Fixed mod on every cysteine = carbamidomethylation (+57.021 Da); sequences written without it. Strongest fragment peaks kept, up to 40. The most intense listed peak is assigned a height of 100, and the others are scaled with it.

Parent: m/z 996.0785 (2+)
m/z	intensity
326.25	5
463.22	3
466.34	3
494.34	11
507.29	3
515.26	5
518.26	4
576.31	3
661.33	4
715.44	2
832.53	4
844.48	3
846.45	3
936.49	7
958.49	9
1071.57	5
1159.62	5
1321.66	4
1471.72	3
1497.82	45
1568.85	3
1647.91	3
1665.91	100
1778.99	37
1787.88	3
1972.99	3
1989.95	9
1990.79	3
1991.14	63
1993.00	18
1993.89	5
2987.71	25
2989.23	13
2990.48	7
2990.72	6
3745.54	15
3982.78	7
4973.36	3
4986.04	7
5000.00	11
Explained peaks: 715.44 y6, 844.48 y7, 1159.62 y10, 1497.82 y13, 1568.85 y14, 1665.91 y15, 1778.99 y16, 326.25 b3, 494.34 b5, 832.53 b8, 1647.91 y15-H2O, 466.34 a5, 1991.14 prec, 507.29 internal PAPQI
Call: LVLPAPQISDIELEQVVK (0.45); alternatively LVLPAPQISDLELEQVVK (0.45)
Mass alone cannot separate the I and L versions.

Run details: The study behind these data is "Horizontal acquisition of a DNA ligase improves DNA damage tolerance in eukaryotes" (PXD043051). Sample source (organism): Adineta vaga. Sample conditions: material: whole animal soluble protein extract. Protein digestion was performed with trypsin. The peptides were measured on timsTOF Pro.